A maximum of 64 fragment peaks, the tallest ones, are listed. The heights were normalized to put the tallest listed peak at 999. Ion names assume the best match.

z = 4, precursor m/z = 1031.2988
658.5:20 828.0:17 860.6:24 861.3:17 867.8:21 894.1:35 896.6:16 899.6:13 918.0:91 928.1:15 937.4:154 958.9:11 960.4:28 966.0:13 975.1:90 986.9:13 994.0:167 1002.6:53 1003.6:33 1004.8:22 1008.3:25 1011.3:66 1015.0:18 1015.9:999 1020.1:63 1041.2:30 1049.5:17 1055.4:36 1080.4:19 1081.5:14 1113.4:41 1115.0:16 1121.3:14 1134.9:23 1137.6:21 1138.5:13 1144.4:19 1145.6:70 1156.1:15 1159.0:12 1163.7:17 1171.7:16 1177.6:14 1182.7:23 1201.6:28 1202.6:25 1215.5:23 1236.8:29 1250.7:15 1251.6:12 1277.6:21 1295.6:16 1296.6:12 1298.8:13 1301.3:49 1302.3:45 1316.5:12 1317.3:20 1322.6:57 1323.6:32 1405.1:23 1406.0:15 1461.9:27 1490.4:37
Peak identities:
960.4 y9
1201.6 y12
658.5 b3
1002.6 b6
918.0 b11++
994.0 b21+++
1003.6 b6 isotope
Match: (+229.16)-WIETQDVFLK(+229.16)DFNTERVVEIGPSPTLAGM(+15.99)AQR (confidence 98%)
Intensity explained: 14%
Bonds covered: 6 of 31
Taxon: Saccharomyces cerevisiae
Observed mass: 4121.166 Da
Order not fixed by the main ion series: W1-E3, T4-D6, V7-D11, F12-I20, P22-S23, P24-R32

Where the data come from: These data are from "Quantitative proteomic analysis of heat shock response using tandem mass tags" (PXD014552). This one is from Saccharomyces cerevisiae. Conditions of this sample: run type: fraction series; method: TMT 2-plex, multinotch SPS-MS3, Orbitrap Fusion; fraction: super-fraction 10. Fragment tolerance: 0.5 m/z.